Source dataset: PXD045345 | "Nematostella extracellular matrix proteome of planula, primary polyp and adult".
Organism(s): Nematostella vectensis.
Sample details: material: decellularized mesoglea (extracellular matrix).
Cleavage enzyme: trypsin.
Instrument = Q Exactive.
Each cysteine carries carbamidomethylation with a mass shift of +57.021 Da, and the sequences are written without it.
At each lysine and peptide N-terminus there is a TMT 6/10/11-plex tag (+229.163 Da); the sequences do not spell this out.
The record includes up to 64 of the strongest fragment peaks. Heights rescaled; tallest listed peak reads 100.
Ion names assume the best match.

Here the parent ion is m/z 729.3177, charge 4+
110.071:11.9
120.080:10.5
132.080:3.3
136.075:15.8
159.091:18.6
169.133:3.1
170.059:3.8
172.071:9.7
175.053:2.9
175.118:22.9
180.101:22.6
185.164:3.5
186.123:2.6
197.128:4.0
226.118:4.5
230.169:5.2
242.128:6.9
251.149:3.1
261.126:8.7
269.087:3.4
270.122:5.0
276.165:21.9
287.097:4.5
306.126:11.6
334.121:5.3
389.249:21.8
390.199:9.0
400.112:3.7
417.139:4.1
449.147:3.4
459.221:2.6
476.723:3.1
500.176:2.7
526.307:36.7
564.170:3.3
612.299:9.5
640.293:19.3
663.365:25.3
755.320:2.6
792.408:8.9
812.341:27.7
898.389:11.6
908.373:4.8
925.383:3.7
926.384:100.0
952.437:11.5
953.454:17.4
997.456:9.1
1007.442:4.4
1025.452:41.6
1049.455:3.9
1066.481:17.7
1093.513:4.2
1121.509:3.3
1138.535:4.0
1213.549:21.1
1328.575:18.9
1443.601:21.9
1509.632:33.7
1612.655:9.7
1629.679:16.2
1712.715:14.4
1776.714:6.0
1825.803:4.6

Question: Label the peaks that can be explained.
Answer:
m/z 175.12: y(1)
m/z 276.17: y(2)
m/z 389.25: y(3)
m/z 526.31: y(4)
m/z 663.37: y(5)
m/z 792.41: y(6)
m/z 952.44: y(7)
m/z 476.72: y(7)^2+
m/z 1066.48: y(8)
m/z 1213.55: y(9)
m/z 1328.58: y(10)
m/z 1443.60: y(11)
m/z 1629.68: y(12)
m/z 1776.71: y(13)
m/z 390.20: b(1)
m/z 640.29: b(3)
m/z 755.32: b(4)
m/z 812.34: b(5)
m/z 926.38: b(6)
m/z 1025.45: b(7)
m/z 1138.54: b(8)
m/z 186.12: y(3)-H2O^2+
m/z 1049.46: y(8)-NH3
m/z 1612.66: y(12)-NH3
m/z 1712.72: y(13)-CH4SO
m/z 1825.80: y(14)-CH4SO
m/z 459.22: b(2)-H2O
m/z 908.37: b(6)-H2O
m/z 1007.44: b(7)-H2O
m/z 1121.51: b(8)-NH3
m/z 612.30: a(3)
m/z 898.39: a(6)
m/z 997.46: a(7)
m/z 172.07: internal GN
m/z 251.15: internal HL
m/z 261.13: internal IM[+15.9949]
m/z 287.10: internal DGN
m/z 306.13: internal M[+15.9949]W-CO
m/z 334.12: internal M[+15.9949]W
m/z 417.14: internal WDD
m/z 449.15: internal M[+15.9949]WD
m/z 564.17: internal M[+15.9949]WDD
m/z 110.07: imm(H)
m/z 120.08: imm(F)
m/z 136.08: imm(Y)
m/z 159.09: imm(W)
m/z 230.17: tag ion

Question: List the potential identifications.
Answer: CSYDGNVIM[+15.9949]WDDFNCEHHLTR
Conf.: very high

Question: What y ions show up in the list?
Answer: y1, y2, y3, y4, y5, y6, y7, y8, y9, y10, y11, y12 and y13.

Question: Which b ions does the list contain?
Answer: b1, b3, b4, b5, b6, b7 and b8.

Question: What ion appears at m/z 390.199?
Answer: The peak at m/z 390.199 belongs to b(1), i.e. the first residue (C), charge 1+.